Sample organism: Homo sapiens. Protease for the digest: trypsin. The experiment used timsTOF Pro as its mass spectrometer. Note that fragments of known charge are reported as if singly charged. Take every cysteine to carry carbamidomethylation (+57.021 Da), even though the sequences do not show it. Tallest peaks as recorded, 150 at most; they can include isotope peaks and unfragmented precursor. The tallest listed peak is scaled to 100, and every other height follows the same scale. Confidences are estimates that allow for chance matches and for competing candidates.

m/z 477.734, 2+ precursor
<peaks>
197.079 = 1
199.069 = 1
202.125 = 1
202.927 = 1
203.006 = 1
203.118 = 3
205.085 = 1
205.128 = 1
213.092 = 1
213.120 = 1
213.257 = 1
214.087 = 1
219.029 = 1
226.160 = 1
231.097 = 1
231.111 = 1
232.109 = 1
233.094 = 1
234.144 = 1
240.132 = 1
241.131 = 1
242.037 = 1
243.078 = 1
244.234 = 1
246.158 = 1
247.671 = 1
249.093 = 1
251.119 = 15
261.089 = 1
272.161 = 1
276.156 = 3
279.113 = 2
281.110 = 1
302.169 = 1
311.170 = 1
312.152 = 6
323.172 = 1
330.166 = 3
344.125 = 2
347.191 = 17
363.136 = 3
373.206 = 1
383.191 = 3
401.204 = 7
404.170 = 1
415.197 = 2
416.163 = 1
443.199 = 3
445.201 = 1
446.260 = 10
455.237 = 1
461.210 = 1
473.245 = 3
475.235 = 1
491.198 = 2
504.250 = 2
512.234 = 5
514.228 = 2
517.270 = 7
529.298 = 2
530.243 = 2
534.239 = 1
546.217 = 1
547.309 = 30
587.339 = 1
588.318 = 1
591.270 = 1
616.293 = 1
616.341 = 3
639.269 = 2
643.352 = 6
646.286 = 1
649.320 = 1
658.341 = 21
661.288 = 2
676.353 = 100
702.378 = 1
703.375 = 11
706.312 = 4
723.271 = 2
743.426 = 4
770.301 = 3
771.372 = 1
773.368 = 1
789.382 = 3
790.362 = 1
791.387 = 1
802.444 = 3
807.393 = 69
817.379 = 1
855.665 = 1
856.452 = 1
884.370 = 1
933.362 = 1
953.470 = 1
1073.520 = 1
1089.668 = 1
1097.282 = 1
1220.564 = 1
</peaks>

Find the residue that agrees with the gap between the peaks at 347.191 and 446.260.
The observed gap, 99.069, agrees with the residue mass of valine (V), 99.068.

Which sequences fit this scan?
FMETVAEK
Chance of being right: 99%

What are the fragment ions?
231.097 → internal-ET
233.094 → internal-ME-CO
243.078 → internal-ME-H2O
251.119 → a2
261.089 → internal-ME
272.161 → internal-TVA
276.156 → y2
279.113 → b2
330.166 → y3-NH3
347.191 → y3
401.204 → internal-ETVA
446.260 → y4
461.210 → internal-METV
491.198 → b4-H2O
529.298 → y5-H2O
547.309 → y5
658.341 → y6-H2O
676.353 → y6
789.382 → y7-H2O
790.362 → y7-NH3
807.393 → y7